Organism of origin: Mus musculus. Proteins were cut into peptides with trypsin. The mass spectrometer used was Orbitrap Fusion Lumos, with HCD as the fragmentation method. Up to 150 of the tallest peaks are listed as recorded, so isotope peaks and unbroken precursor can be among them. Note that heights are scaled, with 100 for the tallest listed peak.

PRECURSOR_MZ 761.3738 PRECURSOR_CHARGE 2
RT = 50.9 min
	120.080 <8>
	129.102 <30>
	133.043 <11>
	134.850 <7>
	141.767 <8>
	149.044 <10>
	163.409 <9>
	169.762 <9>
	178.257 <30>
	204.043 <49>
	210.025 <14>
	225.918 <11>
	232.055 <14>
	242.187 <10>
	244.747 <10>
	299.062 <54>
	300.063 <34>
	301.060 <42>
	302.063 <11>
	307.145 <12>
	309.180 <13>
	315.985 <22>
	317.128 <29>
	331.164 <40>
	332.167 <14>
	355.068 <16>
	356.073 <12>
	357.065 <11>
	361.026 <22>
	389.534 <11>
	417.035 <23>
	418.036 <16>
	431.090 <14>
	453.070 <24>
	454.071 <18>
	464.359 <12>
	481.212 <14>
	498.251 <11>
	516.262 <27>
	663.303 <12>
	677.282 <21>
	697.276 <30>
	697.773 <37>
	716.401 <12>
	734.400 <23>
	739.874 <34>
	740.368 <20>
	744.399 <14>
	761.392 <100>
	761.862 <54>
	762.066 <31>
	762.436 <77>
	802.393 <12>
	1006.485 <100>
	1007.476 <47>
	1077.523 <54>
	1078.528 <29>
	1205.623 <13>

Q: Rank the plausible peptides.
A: (+43.01)-C(+57.02)LKAPILSDSSC(+57.02)K
Confidence: fairly confident

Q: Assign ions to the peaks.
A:
mz,ion
307.145,y2
481.212,y4
1006.485,y9
1077.523,y10
1205.623,y11
204.043,b1
317.128,b2
516.262,b4
129.102,y1-H2O
498.251,b4-H2O
133.043,immonium C(cam)
1078.528,y10 isotope